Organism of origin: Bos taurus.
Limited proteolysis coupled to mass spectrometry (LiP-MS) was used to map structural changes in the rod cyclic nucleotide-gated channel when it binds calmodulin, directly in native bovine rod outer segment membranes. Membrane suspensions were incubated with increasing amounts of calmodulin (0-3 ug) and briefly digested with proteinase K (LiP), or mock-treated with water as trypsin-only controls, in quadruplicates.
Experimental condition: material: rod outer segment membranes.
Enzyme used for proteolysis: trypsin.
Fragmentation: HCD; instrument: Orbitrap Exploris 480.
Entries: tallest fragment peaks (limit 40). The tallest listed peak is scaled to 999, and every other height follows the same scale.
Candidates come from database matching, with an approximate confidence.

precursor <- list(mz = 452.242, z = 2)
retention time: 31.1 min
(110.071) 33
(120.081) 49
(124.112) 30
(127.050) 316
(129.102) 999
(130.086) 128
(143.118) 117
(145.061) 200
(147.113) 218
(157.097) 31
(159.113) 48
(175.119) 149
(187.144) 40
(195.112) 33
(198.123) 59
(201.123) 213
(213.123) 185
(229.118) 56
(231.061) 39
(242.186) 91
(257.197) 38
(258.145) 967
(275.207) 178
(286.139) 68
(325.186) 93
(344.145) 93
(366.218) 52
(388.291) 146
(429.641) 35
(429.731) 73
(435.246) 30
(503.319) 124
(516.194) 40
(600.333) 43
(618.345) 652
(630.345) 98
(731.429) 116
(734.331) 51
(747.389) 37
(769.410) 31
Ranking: {"[Carbamidomethyl]-DLDDLKK": "good, 90%"}
Mods: carbamidomethylation on the N-terminus
Molecular formula: C38H66N10O15
Bonds covered: 6 of 6
Precursor neutral mass: 902.469 Da
Order not fixed by the main ion series: none
Identified fragments:
129.102: y1-H2O
130.086: y1-NH3
145.061: a1
147.113: y1
201.123: internal LD-CO
229.118: internal LD
231.061: internal DD
242.186: internal LK
257.197: y2-H2O
258.145: a2
275.207: y2
286.139: b2
344.145: internal LDD
366.218: y6++
388.291: y3
503.319: y4
516.194: b4
600.333: y5-H2O
618.345: y5
731.429: y6